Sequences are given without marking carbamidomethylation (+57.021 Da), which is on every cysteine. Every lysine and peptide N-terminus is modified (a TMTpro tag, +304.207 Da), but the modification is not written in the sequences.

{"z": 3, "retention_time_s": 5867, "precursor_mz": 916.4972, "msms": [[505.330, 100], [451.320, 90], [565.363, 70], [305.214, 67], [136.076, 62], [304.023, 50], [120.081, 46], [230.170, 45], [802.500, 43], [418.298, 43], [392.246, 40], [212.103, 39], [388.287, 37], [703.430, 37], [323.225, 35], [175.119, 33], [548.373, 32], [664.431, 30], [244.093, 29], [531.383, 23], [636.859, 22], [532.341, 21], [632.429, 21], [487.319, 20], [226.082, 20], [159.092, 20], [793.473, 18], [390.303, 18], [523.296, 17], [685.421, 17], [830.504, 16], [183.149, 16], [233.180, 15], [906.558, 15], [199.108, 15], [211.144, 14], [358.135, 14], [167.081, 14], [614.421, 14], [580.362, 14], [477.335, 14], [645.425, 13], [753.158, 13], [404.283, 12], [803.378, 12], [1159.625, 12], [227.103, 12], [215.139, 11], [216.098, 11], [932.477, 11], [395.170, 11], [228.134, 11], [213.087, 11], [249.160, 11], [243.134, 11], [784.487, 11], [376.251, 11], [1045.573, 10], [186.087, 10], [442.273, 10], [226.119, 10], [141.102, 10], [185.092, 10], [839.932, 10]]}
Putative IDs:
1. SIPTVNENLENYYLEVNK (very strong)
Calculated monoisotopic mass: 2746.4675 Da
Precursor error: +0.8 ppm
Matched intensity: 42%
Bond coverage: 10 of 17
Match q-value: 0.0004
Source protein: Lumican (Lum, P51886)
Taxon: Rattus norvegicus
What each peak is: 136.076 [immonium Y]; 305.214 [tag ion]; 358.135 [int. NEN]; 392.246 [b1]; 451.320 [y1]; 477.335 [a2]; 487.319 [b2-H2O]; 505.330 [b2]; 565.363 [y2]; 664.431 [y3]; 685.421 [b4-H2O]; 703.430 [b4]; 784.487 [b5-H2O]; 793.473 [y4]; 802.500 [b5]; 906.558 [y5]; 1159.625 [b8]

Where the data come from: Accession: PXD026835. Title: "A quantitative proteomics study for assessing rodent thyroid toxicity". The sample material stems from Rattus norvegicus. Conditions of this sample: strain: Wistar (RjHan:WI), male; material: liver; fraction: 2. Enzyme used for proteolysis: trypsin. MS instrument: Q Exactive HF | fragmentation: HCD.